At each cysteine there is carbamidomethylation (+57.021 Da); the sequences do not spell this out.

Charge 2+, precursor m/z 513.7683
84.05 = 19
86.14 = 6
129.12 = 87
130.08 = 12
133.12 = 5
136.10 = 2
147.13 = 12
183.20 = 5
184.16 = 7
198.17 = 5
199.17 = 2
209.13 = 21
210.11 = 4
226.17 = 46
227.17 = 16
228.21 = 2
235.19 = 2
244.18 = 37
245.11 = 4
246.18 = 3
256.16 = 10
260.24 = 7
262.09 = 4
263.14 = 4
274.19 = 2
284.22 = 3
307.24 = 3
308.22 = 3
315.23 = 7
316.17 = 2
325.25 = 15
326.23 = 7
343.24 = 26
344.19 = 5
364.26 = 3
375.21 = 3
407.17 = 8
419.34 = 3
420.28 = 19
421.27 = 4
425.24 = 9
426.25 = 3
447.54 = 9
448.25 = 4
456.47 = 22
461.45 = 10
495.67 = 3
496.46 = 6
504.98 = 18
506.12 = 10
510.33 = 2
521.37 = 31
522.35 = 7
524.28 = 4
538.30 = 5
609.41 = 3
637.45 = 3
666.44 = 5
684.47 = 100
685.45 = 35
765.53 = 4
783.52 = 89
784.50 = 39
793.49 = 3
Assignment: DKVYTCLK
Match confidence: 99%
Modifications: only the fixed ones; Theoretical neutral mass: 1025.5216 Da; Precursor mass error: +0.5 ppm; Matched intensity: 73%; Bond coverage: 7 of 7; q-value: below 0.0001; Species: Toxoplasma gondii; Residues whose order the peaks leave open: none
Assigned peaks:
- 684.47: y5
- 783.52: y6
- 129.12: y1-H2O
- 226.17: b2-H2O
- 784.50: y6 isotope
- 244.18: b2
- 685.45: y5 isotope
- 521.37: y4
- 343.24: b3
- 456.47: y7^2
- 420.28: y3
- 504.98: precursor-H2O^2
- 325.25: b3-H2O
- 147.13: y1
- 447.54: y7-H2O^2
- 260.24: y2
- 522.35: y4 isotope
- 315.23: a3
- 86.14: imm. L/I
- 666.44: y5-H2O
- 421.27: y3 isotope
- 765.53: y6-H2O
- 136.10: imm. Y

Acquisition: organism=Toxoplasma gondii. The protease used was trypsin. The data come from Orbitrap Eclipse. Fragment tolerance: 0.5 m/z.